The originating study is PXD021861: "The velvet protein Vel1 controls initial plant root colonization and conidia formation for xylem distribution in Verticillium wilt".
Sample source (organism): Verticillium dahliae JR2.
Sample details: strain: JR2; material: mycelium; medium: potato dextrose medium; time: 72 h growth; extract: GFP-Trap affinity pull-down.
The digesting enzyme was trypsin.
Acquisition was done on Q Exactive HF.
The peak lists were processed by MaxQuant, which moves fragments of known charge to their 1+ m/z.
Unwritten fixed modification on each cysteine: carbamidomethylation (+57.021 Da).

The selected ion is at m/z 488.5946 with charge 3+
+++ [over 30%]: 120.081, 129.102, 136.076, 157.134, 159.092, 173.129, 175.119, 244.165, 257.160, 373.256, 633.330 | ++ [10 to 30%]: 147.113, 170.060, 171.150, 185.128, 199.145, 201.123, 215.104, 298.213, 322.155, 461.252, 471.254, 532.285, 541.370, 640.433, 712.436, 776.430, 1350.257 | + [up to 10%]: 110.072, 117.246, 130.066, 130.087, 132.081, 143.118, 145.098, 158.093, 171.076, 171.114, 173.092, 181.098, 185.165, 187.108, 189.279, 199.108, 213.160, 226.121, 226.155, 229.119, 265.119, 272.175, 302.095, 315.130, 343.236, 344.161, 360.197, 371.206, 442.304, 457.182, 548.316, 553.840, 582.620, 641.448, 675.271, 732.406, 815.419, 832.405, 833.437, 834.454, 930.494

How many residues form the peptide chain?
Length: 13 residues.

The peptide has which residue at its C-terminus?
Arginine, R.

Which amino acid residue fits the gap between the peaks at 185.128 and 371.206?
Between the peaks lies a gap of 186.078, matching tryptophan (W), for which the residue mass is 186.079.

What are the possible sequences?
1. ALWYPTVTATNAR, probability 99%

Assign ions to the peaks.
[(136.08, "imm Y"), (157.13, "a2"), (158.09, "y1-NH3"), (159.09, "imm W"), (175.12, "y1"), (185.13, "b2"), (360.20, "y3"), (371.21, "b3"), (461.25, "y4"), (532.29, "y5"), (633.33, "y6"), (732.41, "y7"), (833.44, "y8"), (930.49, "y9")]

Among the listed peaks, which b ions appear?
b2 and b3.

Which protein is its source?
Luciferase-like domain-containing protein (BJF96_g5034, A0A2J8CJR5), residues 290 to 302.